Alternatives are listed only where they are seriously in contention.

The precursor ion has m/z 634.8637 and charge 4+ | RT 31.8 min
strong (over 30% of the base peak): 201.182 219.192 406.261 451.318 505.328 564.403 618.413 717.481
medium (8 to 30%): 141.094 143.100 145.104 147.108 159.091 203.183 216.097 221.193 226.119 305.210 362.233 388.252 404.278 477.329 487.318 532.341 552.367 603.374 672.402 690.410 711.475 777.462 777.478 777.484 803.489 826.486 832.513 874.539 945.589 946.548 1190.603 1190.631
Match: [iTRAQ8plex]-VQASIAANTWVVSGAPQTK[iTRAQ8plex] - near certain, 99%
Precursor mass error: -0.5 ppm; Explained intensity: 34%; Bond coverage: 9 of 18; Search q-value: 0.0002; Stretches of unproven order: A7-A15, P16-Q17
What each peak is: {"159.09": "Imm-W", "216.10": "int SGA", "226.12": "int GAP", "404.28": "b1", "451.32": "y1", "532.34": "b2", "552.37": "y2", "603.37": "b3", "672.40": "b4-H2O", "690.41": "b4", "777.48": "y4", "803.49": "b5", "874.54": "b6"}
Likely interfering peptide: [iTRAQ8plex]-TVLVDNEDFLK[iTRAQ8plex] (3+), giving b2 505.33, y2 564.40, b3 618.41, y3 711.48, b4 717.48, b5 832.51, b6 946.55

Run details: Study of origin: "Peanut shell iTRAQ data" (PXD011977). The biological source of the sample is Arachis hypogaea. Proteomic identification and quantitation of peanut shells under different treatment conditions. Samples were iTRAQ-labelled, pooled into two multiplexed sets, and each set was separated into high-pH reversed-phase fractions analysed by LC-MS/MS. Digestion of the proteins employed trypsin. Mass spectrometer: TripleTOF 5600.